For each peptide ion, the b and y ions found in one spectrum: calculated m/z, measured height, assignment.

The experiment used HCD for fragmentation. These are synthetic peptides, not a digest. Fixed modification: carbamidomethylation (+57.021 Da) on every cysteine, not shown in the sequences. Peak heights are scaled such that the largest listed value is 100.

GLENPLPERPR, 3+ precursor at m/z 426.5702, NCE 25
171.113 17 b(2)
175.119 1 y(1)
214.640 1 y(3)++
272.172 1 y(2)
300.155 3 b(3)
327.688 9 y(5)++
384.230 3 y(6)++
414.198 1 b(4)
428.273 2 y(3)
432.756 55 y(7)++
489.778 49 y(8)++
554.299 100 y(9)++
610.841 1 y(10)++
654.368 7 y(5)
767.452 1 y(6)
864.505 1 y(7)

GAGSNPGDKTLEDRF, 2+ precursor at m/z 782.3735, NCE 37
129.066 23 b(2)
166.086 2 y(1)
186.087 20 b(3)
273.119 14 b(4)
322.187 59 y(2)
387.162 5 b(5)
437.214 37 y(3)
454.745 4 y(7)++
484.215 2 b(6)
512.259 5 y(8)++
540.770 10 y(9)++
564.270 1 b(12)++
566.257 21 y(4)
589.296 94 y(10)++
646.318 7 y(11)++
656.263 3 b(8)
679.341 31 y(5)
689.833 3 y(12)++
699.834 2 b(14)++
718.344 5 y(13)++
753.863 2 y(14)++
780.389 57 y(6)
885.406 2 b(10)
908.484 52 y(7)
1023.511 18 y(8)
1080.532 32 y(9)
1177.585 100 y(10)
1291.628 8 y(11)
1378.660 1 y(12)
1435.681 2 y(13)

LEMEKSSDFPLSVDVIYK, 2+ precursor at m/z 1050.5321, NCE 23
147.113 11 y(1)
243.134 6 b(2)
310.176 44 y(2)
374.174 4 b(3)
423.260 24 y(3)
503.217 28 b(4)
522.329 42 y(4)
631.312 29 b(5)
637.356 28 y(5)
718.344 26 b(6)
736.424 5 y(6)
789.871 15 b(14)++
799.427 32 y(14)++
805.376 14 b(7)
823.456 15 y(7)
839.406 21 b(15)++
863.949 18 y(15)++
895.948 12 b(16)++
920.403 100 b(8)
929.469 73 y(16)++
977.479 23 b(17)++
993.990 10 y(17)++
1033.593 87 y(9)
1067.471 60 b(9)
1180.661 80 y(10)
1277.608 14 b(11)
1295.688 15 y(11)
1364.640 4 b(12)
1382.720 21 y(12)
1463.709 10 b(13)
1469.752 41 y(13)
1790.888 11 b(16)

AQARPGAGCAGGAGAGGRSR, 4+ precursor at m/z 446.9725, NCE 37
175.119 7 y(1)
200.103 20 b(2)
214.124 1 b(4)++
262.151 4 y(2)
266.651 3 y(5)++
271.140 2 b(3)
291.161 2 b(6)++
302.170 5 y(6)++
326.680 1 b(7)++
330.680 17 y(7)++
355.191 2 b(8)++
366.199 14 y(8)++
394.710 26 y(9)++
421.199 1 y(15)+++
423.220 100 y(10)++
427.241 9 b(4)
435.206 3 b(9)++
453.550 9 y(16)+++
458.739 67 y(11)++
475.274 2 y(4)
505.583 8 y(17)+++
529.262 62 y(18)+++
532.295 7 y(5)
538.754 11 y(12)++
567.265 13 y(13)++
571.949 11 y(19)+++
581.315 5 b(6)
602.784 4 y(14)++
631.294 11 y(15)++
652.353 5 b(7)
660.354 9 y(7)
679.821 34 y(16)++
709.374 17 b(8)
731.391 3 y(8)
788.412 2 y(9)
845.434 2 y(10)
869.405 4 b(9)
916.471 1 y(11)

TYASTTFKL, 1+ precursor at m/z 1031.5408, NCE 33
260.197 100 y(2)
265.118 98 b(2)
336.155 72 b(3)
407.265 52 y(3)
423.187 36 b(4)
508.313 56 y(4)
524.235 11 b(5)
609.361 36 y(5)
625.283 10 b(6)
696.393 31 y(6)
767.430 47 y(7)
900.446 12 b(8)

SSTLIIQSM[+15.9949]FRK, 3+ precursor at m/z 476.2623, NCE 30
147.113 13 y(1)
175.071 31 b(2)
276.119 6 b(3)
303.214 3 y(2)
342.679 3 y(5)++
389.203 5 b(4)
406.708 18 y(6)++
450.282 8 y(3)
463.250 81 y(7)++
502.287 2 b(5)
519.792 100 y(8)++
576.334 59 y(9)++
597.318 8 y(4)
626.858 36 y(10)++
670.374 8 y(11)++
684.350 52 y(5)
812.408 66 y(6)
925.492 47 y(7)
1038.576 15 y(8)

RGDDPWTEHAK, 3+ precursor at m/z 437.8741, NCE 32
147.113 5 y(1)
178.108 1 y(3)++
214.130 1 b(2)
218.150 7 y(2)
222.596 1 b(4)++
242.629 1 y(4)++
271.122 1 b(5)++
293.153 3 y(5)++
329.157 17 b(3)
355.209 17 y(3)
364.162 2 b(6)++
386.193 1 y(6)++
434.719 7 y(7)++
444.184 100 b(4)
484.251 9 y(4)
492.233 1 y(8)++
541.237 34 b(5)
547.736 1 b(9)++
585.299 42 y(5)
727.316 3 b(6)
771.378 9 y(6)
828.363 1 b(7)
868.431 1 y(7)
957.406 1 b(8)

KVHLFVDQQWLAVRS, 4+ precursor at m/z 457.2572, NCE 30
106.050 2 y(1)
216.632 1 y(4)++
228.171 1 b(2)
239.660 1 b(4)++
262.151 3 y(2)
273.174 3 y(5)++
313.195 4 b(5)++
323.184 1 b(8)+++
361.219 16 y(3)
362.729 6 b(6)++
365.230 5 b(3)
365.870 1 b(9)+++
366.214 1 y(6)++
420.242 14 b(7)++
427.896 1 b(10)+++
432.257 100 y(4)
478.314 6 b(4)
484.272 20 b(8)++
545.341 69 y(5)
548.301 27 b(9)++
625.382 4 b(5)
641.341 6 b(10)++
697.883 1 b(11)++
724.450 5 b(6)
731.420 14 y(6)
839.477 5 b(7)
859.478 1 y(7)
967.536 4 b(8)
1095.595 4 b(9)

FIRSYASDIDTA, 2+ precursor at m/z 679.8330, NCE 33
191.103 31 y(2)
261.160 2 b(2)
306.130 3 y(3)
369.700 2 b(6)++
413.216 1 b(7)++
417.261 5 b(3)
419.214 1 y(4)
470.730 11 b(8)++
504.293 2 b(4)
527.272 1 b(9)++
584.785 2 b(10)++
635.309 2 b(11)++
667.356 7 b(5)
738.393 13 b(6)
825.425 8 b(7)
940.452 100 b(8)
1053.536 15 b(9)
1098.506 1 y(10)
1168.563 36 b(10)

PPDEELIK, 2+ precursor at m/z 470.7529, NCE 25
147.113 31 y(1)
195.113 2 b(2)
260.197 6 y(2)
310.140 3 b(3)
373.281 4 y(3)
422.227 62 y(7)++
439.182 5 b(4)
502.324 2 y(4)
568.225 15 b(5)
631.366 5 y(5)
681.309 41 b(6)
746.393 12 y(6)
794.393 38 b(7)
843.446 100 y(7)

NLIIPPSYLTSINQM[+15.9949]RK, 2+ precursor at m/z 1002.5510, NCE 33
228.134 55 b(2)
341.218 100 b(3)
454.302 6 b(4)
678.851 2 y(11)++
727.377 6 y(12)++
775.903 98 y(13)++
832.445 3 y(14)++
929.498 2 b(16)++
993.515 5 y(8)
1106.599 2 y(9)
1269.662 2 y(10)
1453.747 6 y(12)
1550.800 37 y(13)
1663.884 2 y(14)

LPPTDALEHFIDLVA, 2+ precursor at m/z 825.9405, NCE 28
189.123 14 y(2)
211.144 30 b(2)
487.751 4 b(9)++
561.285 14 b(10)++
595.309 4 b(6)
617.827 6 b(11)++
675.340 100 b(12)++
731.882 23 b(13)++
769.398 24 y(14)++
781.417 18 b(14)++
1121.563 8 b(10)
1234.647 8 b(11)
1343.684 4 y(12)
1440.737 19 y(13)
1462.758 6 b(13)

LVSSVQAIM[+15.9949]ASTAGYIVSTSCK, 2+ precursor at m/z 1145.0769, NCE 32
147.113 24 y(1)
213.160 17 b(2)
300.192 16 b(3)
394.175 28 y(3)
495.223 30 y(4)
582.255 100 y(5)
681.324 58 y(6)
685.388 16 b(7)
794.408 37 y(7)
957.471 37 y(8)
1014.492 49 y(9)
1016.544 18 b(10)
1085.530 36 y(10)
1186.577 30 y(11)
1273.609 38 y(12)
1344.646 33 y(13)
1491.682 30 y(14)
1675.803 15 y(16)
1803.862 15 y(17)

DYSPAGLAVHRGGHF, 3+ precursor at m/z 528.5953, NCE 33
166.086 88 y(1)
279.098 59 b(2)
303.145 11 y(2)
355.678 4 y(6)++
360.167 3 y(3)
366.130 14 b(3)
405.212 7 y(7)++
417.188 6 y(4)
440.730 14 y(8)++
497.272 16 y(9)++
525.783 52 y(10)++
561.302 56 y(11)++
573.289 11 y(5)
609.828 100 y(12)++
653.344 69 y(13)++
710.348 29 y(6)
809.417 14 y(7)
880.454 22 y(8)
993.538 3 y(9)
1050.559 8 y(10)
1121.596 5 y(11)